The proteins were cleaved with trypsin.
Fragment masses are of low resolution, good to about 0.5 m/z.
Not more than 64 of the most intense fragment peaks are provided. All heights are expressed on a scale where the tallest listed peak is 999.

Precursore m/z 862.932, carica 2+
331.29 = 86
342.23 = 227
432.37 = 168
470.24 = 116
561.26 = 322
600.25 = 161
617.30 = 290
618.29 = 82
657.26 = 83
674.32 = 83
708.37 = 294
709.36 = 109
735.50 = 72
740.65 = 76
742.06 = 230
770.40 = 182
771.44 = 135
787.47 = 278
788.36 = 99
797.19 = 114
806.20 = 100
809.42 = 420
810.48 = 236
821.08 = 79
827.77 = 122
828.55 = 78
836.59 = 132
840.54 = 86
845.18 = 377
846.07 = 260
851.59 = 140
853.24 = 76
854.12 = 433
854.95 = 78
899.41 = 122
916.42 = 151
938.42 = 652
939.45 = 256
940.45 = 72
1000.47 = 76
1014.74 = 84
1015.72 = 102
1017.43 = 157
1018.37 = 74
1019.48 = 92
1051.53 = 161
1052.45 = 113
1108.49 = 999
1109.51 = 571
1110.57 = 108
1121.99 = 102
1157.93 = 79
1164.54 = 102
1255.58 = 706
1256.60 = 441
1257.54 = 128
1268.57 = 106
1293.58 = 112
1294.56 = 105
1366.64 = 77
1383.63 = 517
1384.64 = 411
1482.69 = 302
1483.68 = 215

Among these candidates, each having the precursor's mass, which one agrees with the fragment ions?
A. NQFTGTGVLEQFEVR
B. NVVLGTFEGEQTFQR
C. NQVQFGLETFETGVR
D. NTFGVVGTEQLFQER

Selected: C, NQVQFGLETFETGVR.

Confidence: 99%
Assigned peaks:
331.29 y3+
432.37 y4+
561.26 y5+
708.37 y6+
809.42 y7+
938.42 y8+
1051.53 y9+
1108.49 y10+
1255.58 y11+
1383.63 y12+
1482.69 y13+
742.06 y13++
342.23 b3+
470.24 b4+
617.30 b5+
674.32 b6+
787.47 b7+
916.42 b8+
1017.43 b9+
1164.54 b10+
1293.58 b11+
600.25 b5-NH3+
657.26 b6-NH3+
770.40 b7-NH3+
899.41 b8-NH3+
1000.47 b9-NH3+
854.12 precursor-H2O++
618.29 b5+ isotope
709.36 y6+ isotope
788.36 b7+ isotope
810.48 y7+ isotope
939.45 y8+ isotope
1018.37 b9+ isotope
1052.45 y9+ isotope
1109.51 y10+ isotope
1256.60 y11+ isotope
1294.56 b11+ isotope
1384.64 y12+ isotope
1483.68 y13+ isotope